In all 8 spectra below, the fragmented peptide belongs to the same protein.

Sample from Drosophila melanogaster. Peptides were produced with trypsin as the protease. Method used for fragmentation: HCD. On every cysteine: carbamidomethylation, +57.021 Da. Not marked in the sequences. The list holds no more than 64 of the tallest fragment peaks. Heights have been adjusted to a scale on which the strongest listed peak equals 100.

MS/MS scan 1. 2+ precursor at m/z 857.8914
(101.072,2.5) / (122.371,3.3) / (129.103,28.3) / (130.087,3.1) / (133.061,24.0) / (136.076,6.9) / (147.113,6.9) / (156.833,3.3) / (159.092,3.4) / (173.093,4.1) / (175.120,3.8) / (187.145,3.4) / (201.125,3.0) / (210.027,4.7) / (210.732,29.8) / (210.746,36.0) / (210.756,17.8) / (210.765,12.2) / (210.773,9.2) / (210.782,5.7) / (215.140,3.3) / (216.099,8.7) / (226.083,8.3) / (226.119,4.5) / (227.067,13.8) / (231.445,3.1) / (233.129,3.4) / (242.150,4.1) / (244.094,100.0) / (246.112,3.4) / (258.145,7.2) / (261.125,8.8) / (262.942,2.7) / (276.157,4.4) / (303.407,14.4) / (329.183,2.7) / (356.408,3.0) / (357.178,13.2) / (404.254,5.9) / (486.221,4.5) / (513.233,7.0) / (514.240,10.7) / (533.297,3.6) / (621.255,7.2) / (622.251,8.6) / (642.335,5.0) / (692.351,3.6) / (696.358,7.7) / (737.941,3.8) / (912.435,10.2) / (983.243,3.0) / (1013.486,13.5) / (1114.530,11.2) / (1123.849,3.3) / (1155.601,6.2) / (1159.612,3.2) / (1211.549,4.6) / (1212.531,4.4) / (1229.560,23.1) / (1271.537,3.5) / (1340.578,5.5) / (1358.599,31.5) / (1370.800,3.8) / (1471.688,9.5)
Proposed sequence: DQIEDTTSEYEKEK
Confidence in the match: confident, 99%
Assigned peaks:
(101.072,2.5) (immonium Q) / (122.371,3.3) (n/a) / (129.103,28.3) (y1-18) / (130.087,3.1) (y1-17) / (133.061,24.0) (n/a) / (136.076,6.9) (immonium Y) / (147.113,6.9) (y1) / (156.833,3.3) (n/a) / (159.092,3.4) (n/a) / (173.093,4.1) (n/a) / (175.120,3.8) (n/a) / (187.145,3.4) (n/a) / (201.125,3.0) (n/a) / (210.027,4.7) (n/a) / (210.732,29.8) (n/a) / (210.746,36.0) (n/a) / (210.756,17.8) (n/a) / (210.765,12.2) (n/a) / (210.773,9.2) (n/a) / (210.782,5.7) (n/a) / (215.140,3.3) (n/a) / (216.099,8.7) (a2) / (226.083,8.3) (b2-18) / (226.119,4.5) (n/a) / (227.067,13.8) (b2-17) / (231.445,3.1) (n/a) / (233.129,3.4) (n/a) / (242.150,4.1) (QI internal) / (244.094,100.0) (b2) / (246.112,3.4) (n/a) / (258.145,7.2) (y2-18) / (261.125,8.8) (n/a) / (262.942,2.7) (n/a) / (276.157,4.4) (y2) / (303.407,14.4) (n/a) / (329.183,2.7) (a3) / (356.408,3.0) (n/a) / (357.178,13.2) (b3) / (404.254,5.9) (y3) / (486.221,4.5) (b4) / (513.233,7.0) (n/a) / (514.240,10.7) (n/a) / (533.297,3.6) (y4) / (621.255,7.2) (n/a) / (622.251,8.6) (n/a) / (642.335,5.0) (n/a) / (692.351,3.6) (n/a) / (696.358,7.7) (y5) / (737.941,3.8) (n/a) / (912.435,10.2) (y7) / (983.243,3.0) (n/a) / (1013.486,13.5) (y8) / (1114.530,11.2) (y9) / (1123.849,3.3) (n/a) / (1155.601,6.2) (n/a) / (1159.612,3.2) (n/a) / (1211.549,4.6) (y10-18) / (1212.531,4.4) (y10-17) / (1229.560,23.1) (y10) / (1271.537,3.5) (n/a) / (1340.578,5.5) (n/a) / (1358.599,31.5) (y11) / (1370.800,3.8) (n/a) / (1471.688,9.5) (y12)

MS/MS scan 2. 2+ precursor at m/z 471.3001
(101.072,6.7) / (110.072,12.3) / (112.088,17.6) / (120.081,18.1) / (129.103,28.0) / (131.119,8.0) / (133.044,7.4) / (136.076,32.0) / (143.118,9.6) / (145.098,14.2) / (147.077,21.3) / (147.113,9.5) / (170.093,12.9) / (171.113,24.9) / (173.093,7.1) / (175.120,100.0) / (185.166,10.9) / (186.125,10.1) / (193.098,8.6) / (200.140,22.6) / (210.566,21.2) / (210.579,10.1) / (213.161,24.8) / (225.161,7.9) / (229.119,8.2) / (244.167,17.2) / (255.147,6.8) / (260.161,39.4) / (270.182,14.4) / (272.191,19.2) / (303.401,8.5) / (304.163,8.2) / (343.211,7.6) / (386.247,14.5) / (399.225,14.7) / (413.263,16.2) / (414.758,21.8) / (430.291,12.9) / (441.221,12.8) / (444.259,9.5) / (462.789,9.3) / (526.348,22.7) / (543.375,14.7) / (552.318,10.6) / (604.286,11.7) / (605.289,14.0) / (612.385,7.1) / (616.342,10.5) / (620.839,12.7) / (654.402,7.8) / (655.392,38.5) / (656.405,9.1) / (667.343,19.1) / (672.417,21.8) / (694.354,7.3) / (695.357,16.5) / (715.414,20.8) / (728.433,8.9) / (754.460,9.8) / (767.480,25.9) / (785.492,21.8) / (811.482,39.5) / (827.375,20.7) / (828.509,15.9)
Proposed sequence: LGVEIVRR
Confidence in the match: confident, 99%
Assigned peaks:
(101.072,6.7) (n/a) / (110.072,12.3) (n/a) / (112.088,17.6) (immonium R-17) / (120.081,18.1) (n/a) / (129.103,28.0) (n/a) / (131.119,8.0) (n/a) / (133.044,7.4) (n/a) / (136.076,32.0) (n/a) / (143.118,9.6) (a2) / (145.098,14.2) (n/a) / (147.077,21.3) (n/a) / (147.113,9.5) (n/a) / (170.093,12.9) (n/a) / (171.113,24.9) (b2) / (173.093,7.1) (n/a) / (175.120,100.0) (y1) / (185.166,10.9) (IV-28 internal) / (186.125,10.1) (n/a) / (193.098,8.6) (n/a) / (200.140,22.6) (n/a) / (210.566,21.2) (n/a) / (210.579,10.1) (n/a) / (213.161,24.8) (IV internal) / (225.161,7.9) (n/a) / (229.119,8.2) (VE internal) / (244.167,17.2) (n/a) / (255.147,6.8) (n/a) / (260.161,39.4) (n/a) / (270.182,14.4) (b3) / (272.191,19.2) (y4^2+) / (303.401,8.5) (n/a) / (304.163,8.2) (n/a) / (343.211,7.6) (n/a) / (386.247,14.5) (y6^2+) / (399.225,14.7) (b4) / (413.263,16.2) (y3-17) / (414.758,21.8) (y7^2+) / (430.291,12.9) (y3) / (441.221,12.8) (n/a) / (444.259,9.5) (n/a) / (462.789,9.3) (precursor-17^2+) / (526.348,22.7) (y4-17) / (543.375,14.7) (y4) / (552.318,10.6) (n/a) / (604.286,11.7) (n/a) / (605.289,14.0) (n/a) / (612.385,7.1) (n/a) / (616.342,10.5) (n/a) / (620.839,12.7) (n/a) / (654.402,7.8) (y5-18) / (655.392,38.5) (y5-17) / (656.405,9.1) (n/a) / (667.343,19.1) (n/a) / (672.417,21.8) (y5) / (694.354,7.3) (n/a) / (695.357,16.5) (n/a) / (715.414,20.8) (n/a) / (728.433,8.9) (n/a) / (754.460,9.8) (y6-17) / (767.480,25.9) (b7) / (785.492,21.8) (n/a) / (811.482,39.5) (y7-17) / (827.375,20.7) (n/a) / (828.509,15.9) (y7)

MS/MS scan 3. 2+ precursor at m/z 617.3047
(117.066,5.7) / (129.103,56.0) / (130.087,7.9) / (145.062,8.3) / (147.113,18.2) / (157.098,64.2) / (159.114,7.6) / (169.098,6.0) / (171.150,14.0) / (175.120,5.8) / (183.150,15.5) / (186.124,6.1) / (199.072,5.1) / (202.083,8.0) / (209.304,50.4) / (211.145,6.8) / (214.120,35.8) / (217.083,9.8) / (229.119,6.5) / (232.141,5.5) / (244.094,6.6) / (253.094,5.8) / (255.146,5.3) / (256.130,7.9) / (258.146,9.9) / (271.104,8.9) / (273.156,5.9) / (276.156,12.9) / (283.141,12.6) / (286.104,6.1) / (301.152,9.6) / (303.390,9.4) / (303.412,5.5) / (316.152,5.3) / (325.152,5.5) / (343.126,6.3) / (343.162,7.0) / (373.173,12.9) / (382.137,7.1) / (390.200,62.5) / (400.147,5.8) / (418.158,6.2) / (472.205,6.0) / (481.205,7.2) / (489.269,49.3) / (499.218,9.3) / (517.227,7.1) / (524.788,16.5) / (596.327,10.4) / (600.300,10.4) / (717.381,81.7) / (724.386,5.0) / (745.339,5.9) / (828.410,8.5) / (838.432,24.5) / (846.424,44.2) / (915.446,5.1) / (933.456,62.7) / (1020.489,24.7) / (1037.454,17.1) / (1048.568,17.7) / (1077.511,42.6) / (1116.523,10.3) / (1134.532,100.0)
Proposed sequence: VGGSSEVEVNEK
Confidence in the match: confident, 99%
Assigned peaks:
(117.066,5.7) (GS-28 internal) / (129.103,56.0) (a2) / (130.087,7.9) (y1-17) / (145.062,8.3) (GS internal) / (147.113,18.2) (y1) / (157.098,64.2) (b2) / (159.114,7.6) (n/a) / (169.098,6.0) (n/a) / (171.150,14.0) (n/a) / (175.120,5.8) (n/a) / (183.150,15.5) (n/a) / (186.124,6.1) (a3) / (199.072,5.1) (SE-18 internal) / (202.083,8.0) (GGS internal) / (209.304,50.4) (n/a) / (211.145,6.8) (n/a) / (214.120,35.8) (b3) / (217.083,9.8) (SE internal) / (229.119,6.5) (EV internal) / (232.141,5.5) (n/a) / (244.094,6.6) (NE internal) / (253.094,5.8) (n/a) / (255.146,5.3) (n/a) / (256.130,7.9) (n/a) / (258.146,9.9) (y2-18) / (271.104,8.9) (n/a) / (273.156,5.9) (a4) / (276.156,12.9) (y2) / (283.141,12.6) (b4-18) / (286.104,6.1) (n/a) / (301.152,9.6) (b4) / (303.390,9.4) (n/a) / (303.412,5.5) (n/a) / (316.152,5.3) (SEV internal) / (325.152,5.5) (EVN-18 internal) / (343.126,6.3) (n/a) / (343.162,7.0) (EVN internal) / (373.173,12.9) (y3-17) / (382.137,7.1) (n/a) / (390.200,62.5) (y3) / (400.147,5.8) (n/a) / (418.158,6.2) (n/a) / (472.205,6.0) (EVNE internal) / (481.205,7.2) (n/a) / (489.269,49.3) (y4) / (499.218,9.3) (b6-18) / (517.227,7.1) (b6) / (524.788,16.5) (n/a) / (596.327,10.4) (n/a) / (600.300,10.4) (y5-18) / (717.381,81.7) (y6) / (724.386,5.0) (n/a) / (745.339,5.9) (b8) / (828.410,8.5) (y7-18) / (838.432,24.5) (n/a) / (846.424,44.2) (y7) / (915.446,5.1) (y8-18) / (933.456,62.7) (y8) / (1020.489,24.7) (y9) / (1037.454,17.1) (n/a) / (1048.568,17.7) (n/a) / (1077.511,42.6) (y10) / (1116.523,10.3) (y11-18) / (1134.532,100.0) (y11)

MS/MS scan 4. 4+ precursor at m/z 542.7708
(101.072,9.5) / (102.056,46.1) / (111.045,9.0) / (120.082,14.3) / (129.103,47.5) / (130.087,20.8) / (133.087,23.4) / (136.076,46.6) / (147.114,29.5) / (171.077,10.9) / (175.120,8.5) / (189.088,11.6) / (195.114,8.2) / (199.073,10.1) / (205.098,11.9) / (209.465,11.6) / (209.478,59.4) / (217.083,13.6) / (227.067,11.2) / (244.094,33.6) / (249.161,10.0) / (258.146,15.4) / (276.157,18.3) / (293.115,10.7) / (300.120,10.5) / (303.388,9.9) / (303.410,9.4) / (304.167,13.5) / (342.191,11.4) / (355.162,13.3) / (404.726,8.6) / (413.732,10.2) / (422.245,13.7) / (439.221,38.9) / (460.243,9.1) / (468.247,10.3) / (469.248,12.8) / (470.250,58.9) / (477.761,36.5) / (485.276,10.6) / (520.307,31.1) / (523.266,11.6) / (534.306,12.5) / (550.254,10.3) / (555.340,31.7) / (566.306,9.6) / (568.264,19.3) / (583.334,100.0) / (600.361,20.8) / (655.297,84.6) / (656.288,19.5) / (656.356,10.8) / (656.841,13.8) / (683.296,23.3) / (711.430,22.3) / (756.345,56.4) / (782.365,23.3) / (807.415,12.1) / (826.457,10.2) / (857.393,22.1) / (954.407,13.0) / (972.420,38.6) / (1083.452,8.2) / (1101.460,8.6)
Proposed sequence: RANQIKDQIEDTTSEYEK
Confidence in the match: confident, 99%
Assigned peaks:
(101.072,9.5) (immonium Q) / (102.056,46.1) (immonium E) / (111.045,9.0) (n/a) / (120.082,14.3) (n/a) / (129.103,47.5) (y1-18) / (130.087,20.8) (y1-17) / (133.087,23.4) (n/a) / (136.076,46.6) (immonium Y) / (147.114,29.5) (y1) / (171.077,10.9) (TS-18 internal) / (175.120,8.5) (n/a) / (189.088,11.6) (TS internal) / (195.114,8.2) (n/a) / (199.073,10.1) (DT-18 internal) / (205.098,11.9) (n/a) / (209.465,11.6) (n/a) / (209.478,59.4) (n/a) / (217.083,13.6) (DT internal) / (227.067,11.2) (n/a) / (244.094,33.6) (DQ internal) / (249.161,10.0) (n/a) / (258.146,15.4) (y2-18) / (276.157,18.3) (y2) / (293.115,10.7) (EY internal) / (300.120,10.5) (n/a) / (303.388,9.9) (n/a) / (303.410,9.4) (n/a) / (304.167,13.5) (n/a) / (342.191,11.4) (b3) / (355.162,13.3) (n/a) / (404.726,8.6) (b7-18^2+) / (413.732,10.2) (b7^2+) / (422.245,13.7) (n/a) / (439.221,38.9) (y3) / (460.243,9.1) (n/a) / (468.247,10.3) (n/a) / (469.248,12.8) (b8-17^2+) / (470.250,58.9) (b4) / (477.761,36.5) (b8^2+) / (485.276,10.6) (QIKD internal) / (520.307,31.1) (n/a) / (523.266,11.6) (n/a) / (534.306,12.5) (b9^2+) / (550.254,10.3) (y4-18) / (555.340,31.7) (a5) / (566.306,9.6) (b5-17) / (568.264,19.3) (y4) / (583.334,100.0) (b5) / (600.361,20.8) (n/a) / (655.297,84.6) (y5) / (656.288,19.5) (n/a) / (656.356,10.8) (n/a) / (656.841,13.8) (n/a) / (683.296,23.3) (n/a) / (711.430,22.3) (b6) / (756.345,56.4) (y6) / (782.365,23.3) (n/a) / (807.415,12.1) (n/a) / (826.457,10.2) (b7) / (857.393,22.1) (y7) / (954.407,13.0) (y8-18) / (972.420,38.6) (y8) / (1083.452,8.2) (y9-18) / (1101.460,8.6) (y9)

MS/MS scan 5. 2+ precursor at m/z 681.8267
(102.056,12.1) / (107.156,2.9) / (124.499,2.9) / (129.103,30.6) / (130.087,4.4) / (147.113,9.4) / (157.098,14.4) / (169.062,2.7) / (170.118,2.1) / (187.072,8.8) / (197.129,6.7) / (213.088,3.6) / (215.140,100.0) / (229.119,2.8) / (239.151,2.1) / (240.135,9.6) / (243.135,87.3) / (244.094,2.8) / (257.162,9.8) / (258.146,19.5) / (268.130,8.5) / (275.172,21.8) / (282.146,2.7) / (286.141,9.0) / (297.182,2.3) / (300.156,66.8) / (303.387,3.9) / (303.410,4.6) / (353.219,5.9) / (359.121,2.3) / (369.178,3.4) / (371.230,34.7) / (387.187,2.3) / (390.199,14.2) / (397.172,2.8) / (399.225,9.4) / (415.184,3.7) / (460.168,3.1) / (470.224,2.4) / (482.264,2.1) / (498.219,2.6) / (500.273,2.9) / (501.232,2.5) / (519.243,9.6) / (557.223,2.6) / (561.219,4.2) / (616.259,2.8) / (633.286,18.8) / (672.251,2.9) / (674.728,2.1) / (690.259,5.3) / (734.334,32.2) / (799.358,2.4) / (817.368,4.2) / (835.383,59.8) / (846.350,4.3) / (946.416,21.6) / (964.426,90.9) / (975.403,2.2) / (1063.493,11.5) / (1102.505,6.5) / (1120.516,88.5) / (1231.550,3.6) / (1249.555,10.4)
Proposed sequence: LEGVETTNEDQK
Confidence in the match: confident, 99%
Assigned peaks:
(102.056,12.1) (immonium E) / (107.156,2.9) (n/a) / (124.499,2.9) (n/a) / (129.103,30.6) (y1-18) / (130.087,4.4) (y1-17) / (147.113,9.4) (y1) / (157.098,14.4) (GV internal) / (169.062,2.7) (EG-18 internal) / (170.118,2.1) (n/a) / (187.072,8.8) (EG internal) / (197.129,6.7) (n/a) / (213.088,3.6) (n/a) / (215.140,100.0) (a2) / (229.119,2.8) (VE internal) / (239.151,2.1) (n/a) / (240.135,9.6) (n/a) / (243.135,87.3) (b2) / (244.094,2.8) (NE internal) / (257.162,9.8) (y2-18) / (258.146,19.5) (y2-17) / (268.130,8.5) (EGV-18 internal) / (275.172,21.8) (y2) / (282.146,2.7) (b3-18) / (286.141,9.0) (EGV internal) / (297.182,2.3) (n/a) / (300.156,66.8) (b3) / (303.387,3.9) (n/a) / (303.410,4.6) (n/a) / (353.219,5.9) (n/a) / (359.121,2.3) (NED internal) / (369.178,3.4) (n/a) / (371.230,34.7) (a4) / (387.187,2.3) (GVET internal) / (390.199,14.2) (y3) / (397.172,2.8) (n/a) / (399.225,9.4) (b4) / (415.184,3.7) (EGVE internal) / (460.168,3.1) (TNED internal) / (470.224,2.4) (n/a) / (482.264,2.1) (n/a) / (498.219,2.6) (n/a) / (500.273,2.9) (n/a) / (501.232,2.5) (y4-18) / (519.243,9.6) (y4) / (557.223,2.6) (n/a) / (561.219,4.2) (n/a) / (616.259,2.8) (y5-17) / (633.286,18.8) (y5) / (672.251,2.9) (n/a) / (674.728,2.1) (n/a) / (690.259,5.3) (n/a) / (734.334,32.2) (y6) / (799.358,2.4) (n/a) / (817.368,4.2) (y7-18) / (835.383,59.8) (y7) / (846.350,4.3) (n/a) / (946.416,21.6) (y8-18) / (964.426,90.9) (y8) / (975.403,2.2) (n/a) / (1063.493,11.5) (y9) / (1102.505,6.5) (y10-18) / (1120.516,88.5) (y10) / (1231.550,3.6) (y11-18) / (1249.555,10.4) (y11)

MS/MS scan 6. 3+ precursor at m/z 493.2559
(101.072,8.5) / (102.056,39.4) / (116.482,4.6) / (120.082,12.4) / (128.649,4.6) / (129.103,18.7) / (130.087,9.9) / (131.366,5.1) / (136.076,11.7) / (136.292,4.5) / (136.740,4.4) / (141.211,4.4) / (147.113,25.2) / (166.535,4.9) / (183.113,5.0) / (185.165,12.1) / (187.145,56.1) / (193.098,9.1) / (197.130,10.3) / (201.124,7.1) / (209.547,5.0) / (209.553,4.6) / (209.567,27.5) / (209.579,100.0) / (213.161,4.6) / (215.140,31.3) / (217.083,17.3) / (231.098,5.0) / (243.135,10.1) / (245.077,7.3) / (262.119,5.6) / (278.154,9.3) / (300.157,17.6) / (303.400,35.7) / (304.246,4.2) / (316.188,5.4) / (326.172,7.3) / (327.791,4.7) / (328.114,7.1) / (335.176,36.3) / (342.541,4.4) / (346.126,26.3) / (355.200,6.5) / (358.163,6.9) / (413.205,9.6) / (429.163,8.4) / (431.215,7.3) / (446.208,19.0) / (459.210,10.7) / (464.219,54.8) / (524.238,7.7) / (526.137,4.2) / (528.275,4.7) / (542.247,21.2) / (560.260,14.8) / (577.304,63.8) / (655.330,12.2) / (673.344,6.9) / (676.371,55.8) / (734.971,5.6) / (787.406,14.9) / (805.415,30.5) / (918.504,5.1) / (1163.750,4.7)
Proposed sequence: TLTDELEVIEGMK
Confidence in the match: confident, 99%
Assigned peaks:
(101.072,8.5) (n/a) / (102.056,39.4) (immonium E) / (116.482,4.6) (n/a) / (120.082,12.4) (n/a) / (128.649,4.6) (n/a) / (129.103,18.7) (y1-18) / (130.087,9.9) (y1-17) / (131.366,5.1) (n/a) / (136.076,11.7) (n/a) / (136.292,4.5) (n/a) / (136.740,4.4) (n/a) / (141.211,4.4) (n/a) / (147.113,25.2) (y1) / (166.535,4.9) (n/a) / (183.113,5.0) (n/a) / (185.165,12.1) (VI-28 internal) / (187.145,56.1) (a2) / (193.098,9.1) (n/a) / (197.130,10.3) (b2-18) / (201.124,7.1) (n/a) / (209.547,5.0) (n/a) / (209.553,4.6) (n/a) / (209.567,27.5) (n/a) / (209.579,100.0) (n/a) / (213.161,4.6) (VI internal) / (215.140,31.3) (b2) / (217.083,17.3) (TD internal) / (231.098,5.0) (n/a) / (243.135,10.1) (EL internal) / (245.077,7.3) (DE internal) / (262.119,5.6) (n/a) / (278.154,9.3) (y2) / (300.157,17.6) (IEG internal) / (303.400,35.7) (n/a) / (304.246,4.2) (n/a) / (316.188,5.4) (b3) / (326.172,7.3) (n/a) / (327.791,4.7) (n/a) / (328.114,7.1) (TDE-18 internal) / (335.176,36.3) (y3) / (342.541,4.4) (n/a) / (346.126,26.3) (TDE internal) / (355.200,6.5) (n/a) / (358.163,6.9) (DEL internal) / (413.205,9.6) (b4-18) / (429.163,8.4) (n/a) / (431.215,7.3) (b4) / (446.208,19.0) (y4-18) / (459.210,10.7) (LTDE internal) / (464.219,54.8) (y4) / (524.238,7.7) (n/a) / (526.137,4.2) (n/a) / (528.275,4.7) (n/a) / (542.247,21.2) (b5-18) / (560.260,14.8) (b5) / (577.304,63.8) (y5) / (655.330,12.2) (b6-18) / (673.344,6.9) (b6) / (676.371,55.8) (y6) / (734.971,5.6) (n/a) / (787.406,14.9) (y7-18) / (805.415,30.5) (y7) / (918.504,5.1) (y8) / (1163.750,4.7) (n/a)

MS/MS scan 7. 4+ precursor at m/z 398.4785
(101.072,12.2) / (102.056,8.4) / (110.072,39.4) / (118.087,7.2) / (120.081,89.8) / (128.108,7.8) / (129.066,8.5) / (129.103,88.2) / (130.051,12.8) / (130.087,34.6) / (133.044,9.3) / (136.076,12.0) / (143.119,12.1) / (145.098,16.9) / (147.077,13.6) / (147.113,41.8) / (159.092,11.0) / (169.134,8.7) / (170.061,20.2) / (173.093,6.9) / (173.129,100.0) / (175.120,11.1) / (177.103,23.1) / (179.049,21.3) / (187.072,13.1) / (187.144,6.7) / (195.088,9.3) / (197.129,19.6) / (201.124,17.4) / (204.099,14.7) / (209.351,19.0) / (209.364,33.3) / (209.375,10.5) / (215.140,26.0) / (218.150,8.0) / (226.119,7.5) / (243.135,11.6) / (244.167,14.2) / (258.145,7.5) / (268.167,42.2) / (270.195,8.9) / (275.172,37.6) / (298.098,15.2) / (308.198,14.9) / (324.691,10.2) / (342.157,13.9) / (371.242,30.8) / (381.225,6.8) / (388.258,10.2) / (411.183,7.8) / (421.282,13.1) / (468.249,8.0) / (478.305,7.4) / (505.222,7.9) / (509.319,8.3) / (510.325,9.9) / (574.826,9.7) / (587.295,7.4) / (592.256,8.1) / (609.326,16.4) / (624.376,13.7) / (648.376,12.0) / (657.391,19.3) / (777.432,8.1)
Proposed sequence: SIELKDKFQNIGAK
Confidence in the match: confident, 99%
Assigned peaks:
(101.072,12.2) (immonium Q) / (102.056,8.4) (immonium E) / (110.072,39.4) (n/a) / (118.087,7.2) (n/a) / (120.081,89.8) (immonium F) / (128.108,7.8) (n/a) / (129.066,8.5) (n/a) / (129.103,88.2) (y1-18) / (130.051,12.8) (n/a) / (130.087,34.6) (y1-17) / (133.044,9.3) (n/a) / (136.076,12.0) (n/a) / (143.119,12.1) (n/a) / (145.098,16.9) (n/a) / (147.077,13.6) (n/a) / (147.113,41.8) (y1) / (159.092,11.0) (n/a) / (169.134,8.7) (n/a) / (170.061,20.2) (n/a) / (173.093,6.9) (n/a) / (173.129,100.0) (a2) / (175.120,11.1) (n/a) / (177.103,23.1) (n/a) / (179.049,21.3) (n/a) / (187.072,13.1) (n/a) / (187.144,6.7) (n/a) / (195.088,9.3) (n/a) / (197.129,19.6) (n/a) / (201.124,17.4) (b2) / (204.099,14.7) (n/a) / (209.351,19.0) (n/a) / (209.364,33.3) (n/a) / (209.375,10.5) (n/a) / (215.140,26.0) (n/a) / (218.150,8.0) (y2) / (226.119,7.5) (n/a) / (243.135,11.6) (n/a) / (244.167,14.2) (n/a) / (258.145,7.5) (y3-17) / (268.167,42.2) (n/a) / (270.195,8.9) (n/a) / (275.172,37.6) (y3) / (298.098,15.2) (n/a) / (308.198,14.9) (n/a) / (324.691,10.2) (n/a) / (342.157,13.9) (n/a) / (371.242,30.8) (n/a) / (381.225,6.8) (n/a) / (388.258,10.2) (y4) / (411.183,7.8) (n/a) / (421.282,13.1) (n/a) / (468.249,8.0) (n/a) / (478.305,7.4) (n/a) / (505.222,7.9) (n/a) / (509.319,8.3) (n/a) / (510.325,9.9) (n/a) / (574.826,9.7) (y10^2+) / (587.295,7.4) (n/a) / (592.256,8.1) (n/a) / (609.326,16.4) (n/a) / (624.376,13.7) (n/a) / (648.376,12.0) (n/a) / (657.391,19.3) (n/a) / (777.432,8.1) (y7)

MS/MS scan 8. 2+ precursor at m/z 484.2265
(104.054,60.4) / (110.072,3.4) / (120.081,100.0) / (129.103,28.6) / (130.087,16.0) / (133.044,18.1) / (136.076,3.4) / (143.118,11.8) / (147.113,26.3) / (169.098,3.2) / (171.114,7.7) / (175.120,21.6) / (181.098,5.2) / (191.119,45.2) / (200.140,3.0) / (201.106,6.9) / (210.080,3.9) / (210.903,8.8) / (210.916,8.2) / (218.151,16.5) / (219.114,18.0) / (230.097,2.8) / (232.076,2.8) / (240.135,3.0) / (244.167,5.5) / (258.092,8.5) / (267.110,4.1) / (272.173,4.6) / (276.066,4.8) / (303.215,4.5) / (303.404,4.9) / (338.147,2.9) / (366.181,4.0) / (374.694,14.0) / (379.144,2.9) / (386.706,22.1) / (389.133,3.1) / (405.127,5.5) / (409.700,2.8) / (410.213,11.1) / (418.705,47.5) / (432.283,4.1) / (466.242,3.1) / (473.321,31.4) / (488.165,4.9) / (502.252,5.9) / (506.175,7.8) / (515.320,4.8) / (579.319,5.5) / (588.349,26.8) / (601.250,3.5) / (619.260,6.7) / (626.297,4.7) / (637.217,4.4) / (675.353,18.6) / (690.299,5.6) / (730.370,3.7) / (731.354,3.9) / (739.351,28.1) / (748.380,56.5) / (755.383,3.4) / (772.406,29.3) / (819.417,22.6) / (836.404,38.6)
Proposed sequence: MPCM[+15.9949]TIAK
Confidence in the match: confident, 99%
Assigned peaks:
(104.054,60.4) (immonium M) / (110.072,3.4) (n/a) / (120.081,100.0) (n/a) / (129.103,28.6) (y1-18) / (130.087,16.0) (y1-17) / (133.044,18.1) (immonium C(cam)) / (136.076,3.4) (n/a) / (143.118,11.8) (n/a) / (147.113,26.3) (y1) / (169.098,3.2) (n/a) / (171.114,7.7) (n/a) / (175.120,21.6) (n/a) / (181.098,5.2) (n/a) / (191.119,45.2) (n/a) / (200.140,3.0) (y2-18) / (201.106,6.9) (a2) / (210.080,3.9) (n/a) / (210.903,8.8) (n/a) / (210.916,8.2) (n/a) / (218.151,16.5) (y2) / (219.114,18.0) (n/a) / (230.097,2.8) (n/a) / (232.076,2.8) (n/a) / (240.135,3.0) (n/a) / (244.167,5.5) (n/a) / (258.092,8.5) (n/a) / (267.110,4.1) (n/a) / (272.173,4.6) (n/a) / (276.066,4.8) (n/a) / (303.215,4.5) (n/a) / (303.404,4.9) (n/a) / (338.147,2.9) (n/a) / (366.181,4.0) (n/a) / (374.694,14.0) (n/a) / (379.144,2.9) (n/a) / (386.706,22.1) (y7-64^2+) / (389.133,3.1) (b3) / (405.127,5.5) (PCM[+15.9949] internal) / (409.700,2.8) (y7-18^2+) / (410.213,11.1) (n/a) / (418.705,47.5) (y7^2+) / (432.283,4.1) (y4) / (466.242,3.1) (n/a) / (473.321,31.4) (n/a) / (488.165,4.9) (n/a) / (502.252,5.9) (n/a) / (506.175,7.8) (PCM[+15.9949]T internal) / (515.320,4.8) (y5-64) / (579.319,5.5) (y5) / (588.349,26.8) (n/a) / (601.250,3.5) (n/a) / (619.260,6.7) (PCM[+15.9949]TI internal) / (626.297,4.7) (n/a) / (637.217,4.4) (b5) / (675.353,18.6) (y6-64) / (690.299,5.6) (PCM[+15.9949]TIA internal) / (730.370,3.7) (n/a) / (731.354,3.9) (n/a) / (739.351,28.1) (y6) / (748.380,56.5) (n/a) / (755.383,3.4) (n/a) / (772.406,29.3) (y7-64) / (819.417,22.6) (n/a) / (836.404,38.6) (y7)

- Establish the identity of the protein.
  Heat shock protein 60A (Hsp60A, O02649).

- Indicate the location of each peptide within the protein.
  SIELKDKFQNIGAK (79-92), TLTDELEVIEGMK (202-214), RANQIKDQIEDTTSEYEK (366-383), DQIEDTTSEYEKEK (372-385), VGGSSEVEVNEK (402-413), LEGVETTNEDQK (447-458), LGVEIVRR (459-466), MPCMTIAK (470-477).

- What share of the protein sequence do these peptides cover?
  87 of 573 residues, which is 15%.